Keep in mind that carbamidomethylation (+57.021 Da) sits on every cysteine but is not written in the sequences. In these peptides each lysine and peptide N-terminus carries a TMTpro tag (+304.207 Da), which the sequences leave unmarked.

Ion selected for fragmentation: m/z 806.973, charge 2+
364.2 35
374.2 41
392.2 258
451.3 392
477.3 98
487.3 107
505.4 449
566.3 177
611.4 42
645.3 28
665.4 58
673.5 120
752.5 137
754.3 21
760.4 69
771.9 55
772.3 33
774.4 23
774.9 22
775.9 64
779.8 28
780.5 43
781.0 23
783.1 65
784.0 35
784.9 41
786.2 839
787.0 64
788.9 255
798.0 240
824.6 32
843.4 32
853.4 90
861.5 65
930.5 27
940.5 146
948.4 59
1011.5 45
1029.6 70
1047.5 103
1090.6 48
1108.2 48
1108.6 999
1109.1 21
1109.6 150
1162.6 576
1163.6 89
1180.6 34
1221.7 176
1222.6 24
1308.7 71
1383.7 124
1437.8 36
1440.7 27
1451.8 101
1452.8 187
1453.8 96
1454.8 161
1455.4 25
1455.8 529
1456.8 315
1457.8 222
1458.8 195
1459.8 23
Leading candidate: SLPASTSVN[Deamidated]K 99%
PTMs: deamidation on N9 | Chemical formula: C58[13C]14H123N13[15N]4O23 | Calculated monoisotopic mass: 1611.9329 Da | Backbone bonds with an ion: 9 of 9 | Protein match: Uncharacterized protein (KY5_3090, A0A291Q967) | Taxon: Streptomyces formicae | Measured neutral mass: 1611.931 Da
Peak annotations:
- y1, 451.3
- y2, 566.3
- y3, 665.4
- y4, 752.5
- y5, 853.4
- y6, 940.5
- y7, 1011.5
- y8, 1108.6
- y9, 1221.7
- y9^2, 611.4
- b1, 392.2
- b2, 505.4
- b4, 673.5
- b5, 760.4
- b6, 861.5
- b7, 948.4
- b8, 1047.5
- b9, 1162.6
- y8-18, 1090.6
- b2-18, 487.3
- b6-18, 843.4
- b7-18, 930.5
- b8-18, 1029.6
- a1, 364.2
- a2, 477.3
- a4, 645.3
- precursor-18^2, 798.0
- b9 isotope, 1163.6
- y9 isotope, 1222.6

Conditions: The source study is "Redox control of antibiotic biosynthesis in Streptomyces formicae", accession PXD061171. Sample: Streptomyces formicae. Experimental condition: material: whole-cell biomass; medium: SFM agar; time: 5 days growth. Proteins were subjected to digestion with trypsin. MS instrument: Orbitrap Eclipse | fragmentation: CID. The fragment scans are low resolution (about ±0.5 m/z).